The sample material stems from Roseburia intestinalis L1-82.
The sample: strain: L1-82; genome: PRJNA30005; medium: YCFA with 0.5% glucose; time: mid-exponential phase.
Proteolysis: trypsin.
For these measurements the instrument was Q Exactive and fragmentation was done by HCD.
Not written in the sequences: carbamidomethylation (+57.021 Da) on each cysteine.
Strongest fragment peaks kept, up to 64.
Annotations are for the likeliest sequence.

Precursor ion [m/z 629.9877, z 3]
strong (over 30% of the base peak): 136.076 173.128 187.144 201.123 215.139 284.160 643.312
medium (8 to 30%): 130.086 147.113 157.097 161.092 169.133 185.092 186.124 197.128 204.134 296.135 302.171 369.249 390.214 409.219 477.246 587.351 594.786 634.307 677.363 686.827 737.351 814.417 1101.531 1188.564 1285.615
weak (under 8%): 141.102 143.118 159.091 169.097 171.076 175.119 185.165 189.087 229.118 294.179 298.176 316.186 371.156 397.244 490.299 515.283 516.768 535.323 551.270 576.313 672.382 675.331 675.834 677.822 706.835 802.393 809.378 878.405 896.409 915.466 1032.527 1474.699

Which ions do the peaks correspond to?
173.128 a2; 643.312 y12(2+); 187.144 internal LT-CO; 201.123 b2; 284.160 b3-H2O; 215.139 internal LT; 204.134 y2; 302.171 b3; 686.827 y13(2+); 477.246 y4; 1285.615 y12; 147.113 y1; 737.351 y14(2+); 390.214 y3; 197.128 internal LT-H2O; 814.417 y7; 1188.564 y11; 677.363 y6; 634.307 y12-H2O(2+); 1101.531 y10; 185.092 internal SP; 161.092 internal TS-CO; 130.086 y1-NH3; 157.097 internal SP-CO; 594.786 y11(2+); 186.124 y2-H2O; 915.466 y8; 397.244 b4-H2O; 189.087 internal TS; 316.186 internal TIT; 298.176 internal TIT-H2O; 171.076 internal TS-H2O; 551.270 y10(2+); 371.156 internal PSGE; 576.313 y5; 159.091 imm. W; 677.822 y13-H2O(2+)

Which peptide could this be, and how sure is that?
1) SLTITSPSGETHTVSWGK [99%]

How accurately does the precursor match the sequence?
The error is +2.0 ppm, given a calculated m/z of 629.9864.

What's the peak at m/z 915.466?
At m/z 915.466 the ion is y8, which denotes the last 8 residues (THTVSWGK), charge 1+.

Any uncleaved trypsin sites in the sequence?
No.